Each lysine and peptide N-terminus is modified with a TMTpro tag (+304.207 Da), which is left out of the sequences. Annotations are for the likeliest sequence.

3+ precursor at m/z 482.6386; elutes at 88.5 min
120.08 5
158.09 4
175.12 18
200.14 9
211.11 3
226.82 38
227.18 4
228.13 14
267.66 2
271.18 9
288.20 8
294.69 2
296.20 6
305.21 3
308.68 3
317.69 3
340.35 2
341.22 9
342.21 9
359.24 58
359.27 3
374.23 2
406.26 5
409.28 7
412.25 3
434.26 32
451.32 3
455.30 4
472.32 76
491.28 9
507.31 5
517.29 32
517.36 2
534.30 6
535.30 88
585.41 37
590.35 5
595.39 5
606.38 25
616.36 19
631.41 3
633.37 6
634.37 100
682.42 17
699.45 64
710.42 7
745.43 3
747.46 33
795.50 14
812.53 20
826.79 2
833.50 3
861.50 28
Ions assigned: 175.12 [y1 +R], 288.20 [y2 +L], 359.24 [y3 +A], 472.32 [y4 +L], 585.41 [y5 +L], 699.45 [y6 +N], 812.53 [y7 +L], 434.26 [b1 +E], 535.30 [b2 +T], 634.37 [b3 +V], 747.46 [b4 +L], 861.50 [b5 +N], 158.09 [y1-17], 271.18 [y2-17], 342.21 [y3-17], 455.30 [y4-17], 682.42 [y6-17], 795.50 [y7-17], 517.29 [b2-18], 616.36 [b3-18], 406.26 [a1], 507.31 [a2], 606.38 [a3], 833.50 [a5], 200.14 [internal-LN-28], 227.18 [internal-LL], 228.13 [internal-LN], 341.22 [internal-LNL], 412.25 [internal-NLLA], 305.21 [cleaved tag]
Best candidate: ETVLNLLALR
Estimated probability: 99%
PTMs: only the fixed ones
Formula: C59[13C]7H117N15[15N]2O18
Calculated monoisotopic mass: 1444.8938 Da
Share of listed intensity explained: 86%
Bond coverage: 9 of 9
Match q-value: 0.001
Stretches of unproven order: none

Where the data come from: The protein sample was treated with trypsin for digestion. Tandem mass spectra were obtained on Orbitrap Fusion Lumos.